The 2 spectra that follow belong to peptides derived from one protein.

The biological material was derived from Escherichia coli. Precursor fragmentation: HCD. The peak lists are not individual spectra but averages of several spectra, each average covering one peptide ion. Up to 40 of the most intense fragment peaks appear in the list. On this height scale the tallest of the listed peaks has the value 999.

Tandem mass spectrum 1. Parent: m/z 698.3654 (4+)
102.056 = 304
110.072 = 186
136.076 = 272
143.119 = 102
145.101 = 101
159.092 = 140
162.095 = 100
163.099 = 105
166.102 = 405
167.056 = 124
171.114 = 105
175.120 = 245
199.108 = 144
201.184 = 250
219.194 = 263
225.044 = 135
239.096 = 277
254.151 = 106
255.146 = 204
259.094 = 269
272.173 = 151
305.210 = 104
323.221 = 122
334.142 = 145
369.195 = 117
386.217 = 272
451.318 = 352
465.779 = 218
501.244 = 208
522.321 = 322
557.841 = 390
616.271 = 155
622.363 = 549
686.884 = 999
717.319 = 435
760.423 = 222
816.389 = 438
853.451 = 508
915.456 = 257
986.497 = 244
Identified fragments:
- 102.06: imm E
- 143.12: internal VA-CO
- 171.11: internal VA
- 175.12: y1
- 255.15: y2-NH3
- 259.09: internal EE
- 272.17: y2
- 305.21: intact tag
- 334.14: internal FAD
- 386.22: y3
- 465.78: b6²⁺
- 501.24: y4
- 522.32: b7²⁺
- 557.84: b8²⁺
- 616.27: y5
- 622.36: b9²⁺
- 686.88: b10²⁺
- 717.32: y6
- 760.42: b11²⁺
- 816.39: y7
- 853.45: b13²⁺
- 915.46: y8
- 986.50: y9
Candidate: (itraq8)-RPLMGAIAEEFADVAVVTDDNPR
Match confidence: near certain, 99%

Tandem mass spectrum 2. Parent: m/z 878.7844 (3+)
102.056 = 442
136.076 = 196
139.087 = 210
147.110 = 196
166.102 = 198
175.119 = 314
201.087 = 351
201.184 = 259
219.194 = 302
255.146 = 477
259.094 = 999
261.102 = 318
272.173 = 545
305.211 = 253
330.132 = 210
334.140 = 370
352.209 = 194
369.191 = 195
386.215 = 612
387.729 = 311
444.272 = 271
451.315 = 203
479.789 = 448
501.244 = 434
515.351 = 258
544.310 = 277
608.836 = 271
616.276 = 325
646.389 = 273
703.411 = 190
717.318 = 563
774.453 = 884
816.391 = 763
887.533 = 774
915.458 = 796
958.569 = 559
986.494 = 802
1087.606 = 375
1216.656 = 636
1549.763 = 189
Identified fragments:
- 102.06: imm E
- 175.12: y1
- 201.09: internal AE
- 255.15: y2-NH3
- 259.09: internal EE
- 272.17: y2
- 305.21: intact tag
- 330.13: internal AEE
- 334.14: internal FAD
- 369.19: y3-NH3
- 386.22: y3
- 501.24: y4
- 515.35: b2
- 616.28: y5
- 646.39: b3
- 703.41: b4
- 717.32: y6
- 774.45: b5
- 816.39: y7
- 887.53: b6
- 915.46: y8
- 958.57: b7
- 986.49: y9
- 1087.61: b8
- 1216.66: b9
Candidate: (itraq8)-PLMGAIAEEFADVAVVTDDNPR
Match confidence: near certain, 99%

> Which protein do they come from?
UDP-N-acetylmuramoyl-L-alanyl-D-glutamate--2,6-diaminopimelate ligase (murE, P22188).

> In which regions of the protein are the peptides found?
RPLMGAIAEEFADVAVVTDDNPR (395-417), PLMGAIAEEFADVAVVTDDNPR (396-417).

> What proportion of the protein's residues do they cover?
The sequence coverage is 23 of 495 residues, equal to 5%.